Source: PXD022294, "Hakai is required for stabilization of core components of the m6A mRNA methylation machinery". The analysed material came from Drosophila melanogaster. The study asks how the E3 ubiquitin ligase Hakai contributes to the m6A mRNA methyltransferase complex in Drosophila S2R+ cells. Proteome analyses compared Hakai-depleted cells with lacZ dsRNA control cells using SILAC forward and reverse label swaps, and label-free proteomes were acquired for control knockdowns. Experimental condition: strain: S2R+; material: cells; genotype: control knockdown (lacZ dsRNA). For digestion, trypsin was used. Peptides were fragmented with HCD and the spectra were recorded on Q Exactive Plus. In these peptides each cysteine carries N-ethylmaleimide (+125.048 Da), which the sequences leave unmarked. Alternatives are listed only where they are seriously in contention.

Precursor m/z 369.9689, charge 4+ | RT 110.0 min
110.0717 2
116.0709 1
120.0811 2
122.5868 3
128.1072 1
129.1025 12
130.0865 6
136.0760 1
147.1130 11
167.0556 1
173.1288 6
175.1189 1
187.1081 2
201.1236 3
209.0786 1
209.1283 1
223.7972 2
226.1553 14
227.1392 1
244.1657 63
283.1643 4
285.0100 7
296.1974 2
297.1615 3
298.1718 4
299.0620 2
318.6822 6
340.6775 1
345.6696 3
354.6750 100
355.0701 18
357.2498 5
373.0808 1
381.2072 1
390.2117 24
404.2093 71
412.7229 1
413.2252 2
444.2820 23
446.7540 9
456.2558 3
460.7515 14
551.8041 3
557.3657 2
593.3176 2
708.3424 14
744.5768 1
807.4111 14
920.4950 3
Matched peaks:
110.0717  immonium H
122.5868  y2++
129.1025  y1-H2O
130.0865  y1-NH3
147.1130  y1
173.1288  int IS-CO
201.1236  int IS
226.1553  y2-H2O
227.1392  y2-NH3
244.1657  y2
297.1615  b5++
345.6696  b6-H2O++
354.6750  b6++
357.2498  y3
404.2093  b7++
444.2820  y4
456.2558  b4
460.7515  b8++
551.8041  b10-H2O++
557.3657  y5
593.3176  b5
708.3424  b6
807.4111  b7
920.4950  b8
Putative IDs: {"LRADHDVIISLPK": 0.99}
Mods: none; Precursor error: +0.3 ppm; Explained intensity: 80%; Bonds covered: 9 of 12; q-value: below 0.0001; Stretches of unproven order: L1-D4